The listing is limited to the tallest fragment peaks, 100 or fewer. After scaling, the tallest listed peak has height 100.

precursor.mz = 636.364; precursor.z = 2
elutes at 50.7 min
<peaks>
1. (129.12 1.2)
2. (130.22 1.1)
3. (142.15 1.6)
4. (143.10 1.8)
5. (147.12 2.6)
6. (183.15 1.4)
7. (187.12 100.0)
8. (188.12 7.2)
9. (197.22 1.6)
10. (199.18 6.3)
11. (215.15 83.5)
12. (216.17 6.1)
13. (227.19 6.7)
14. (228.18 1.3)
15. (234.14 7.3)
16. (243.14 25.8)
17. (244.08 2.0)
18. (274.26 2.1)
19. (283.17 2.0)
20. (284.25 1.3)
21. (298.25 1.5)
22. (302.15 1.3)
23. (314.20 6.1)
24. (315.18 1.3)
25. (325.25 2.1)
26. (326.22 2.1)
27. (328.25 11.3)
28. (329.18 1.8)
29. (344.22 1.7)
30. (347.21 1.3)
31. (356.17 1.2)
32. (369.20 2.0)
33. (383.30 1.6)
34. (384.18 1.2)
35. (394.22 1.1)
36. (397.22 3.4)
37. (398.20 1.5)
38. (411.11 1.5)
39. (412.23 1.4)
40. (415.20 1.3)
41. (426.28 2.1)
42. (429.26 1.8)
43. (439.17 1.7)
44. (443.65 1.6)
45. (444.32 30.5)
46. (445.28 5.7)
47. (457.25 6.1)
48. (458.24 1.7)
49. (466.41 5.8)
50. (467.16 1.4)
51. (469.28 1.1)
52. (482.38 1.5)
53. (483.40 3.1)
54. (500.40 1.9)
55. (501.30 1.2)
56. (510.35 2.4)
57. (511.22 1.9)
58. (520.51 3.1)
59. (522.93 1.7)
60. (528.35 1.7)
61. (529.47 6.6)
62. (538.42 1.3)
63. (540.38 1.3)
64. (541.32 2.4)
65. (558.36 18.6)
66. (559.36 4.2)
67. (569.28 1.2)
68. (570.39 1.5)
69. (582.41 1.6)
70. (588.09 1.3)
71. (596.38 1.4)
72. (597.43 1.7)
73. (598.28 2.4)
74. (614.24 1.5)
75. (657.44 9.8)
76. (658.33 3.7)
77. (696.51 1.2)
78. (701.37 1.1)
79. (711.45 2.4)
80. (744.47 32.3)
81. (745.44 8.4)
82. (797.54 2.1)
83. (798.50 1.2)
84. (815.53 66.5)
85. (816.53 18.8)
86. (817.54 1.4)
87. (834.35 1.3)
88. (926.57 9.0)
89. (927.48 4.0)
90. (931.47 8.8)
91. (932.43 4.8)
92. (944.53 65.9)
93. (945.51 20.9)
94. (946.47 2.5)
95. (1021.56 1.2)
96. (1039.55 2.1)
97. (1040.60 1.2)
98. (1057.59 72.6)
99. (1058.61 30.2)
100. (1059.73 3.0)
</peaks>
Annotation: y1 +K at 147.12, y2 +S at 234.14, y4 +PI at 444.32, y5 +N at 558.36, y6 +V at 657.44, y7 +S at 744.47, y8 +A at 815.53, y9 +E at 944.53, y10 +I at 1057.59, y10++ at 529.47, b2 +TI at 215.15, b3 +I at 328.25, b4 +E at 457.25, y4-H2O at 426.28, y5-NH3 at 541.32, y8-H2O at 797.54, y9-H2O at 926.57, y10-H2O at 1039.55, b5-H2O at 510.35, a2 at 187.12, y4 M+1 at 445.28, b4 M+1 at 458.24, y5 M+1 at 559.36, y6 M+1 at 658.33, y7 M+1 at 745.44, y8 M+1 at 816.53, y9 M+1 at 945.51, y10 M+1 at 1058.61
Top hit: TIIEASVNPISK [0.99]
Chemical formula: C56H98N14O19
Monoisotopic mass: 1270.7133 Da
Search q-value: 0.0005
Protein match: Leucine-rich repeat-containing protein 7 (LRRC7, Q96NW7)
Taxon: Homo sapiens
Specificity: one end was not made by the enzyme
Stretches of unproven order: T1-I2, P9-I10

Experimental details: The sample was sourced from Homo sapiens. Sample conditions: strain: HEK293T; material: cells; treatment: biotin; extract: streptavidin pull-down of biotinylated proteins. Proteins were cut into peptides with trypsin. Fragmentation was carried out by HCD, with Orbitrap Fusion as the instrument. The fragment scans are low resolution (about ±0.5 m/z).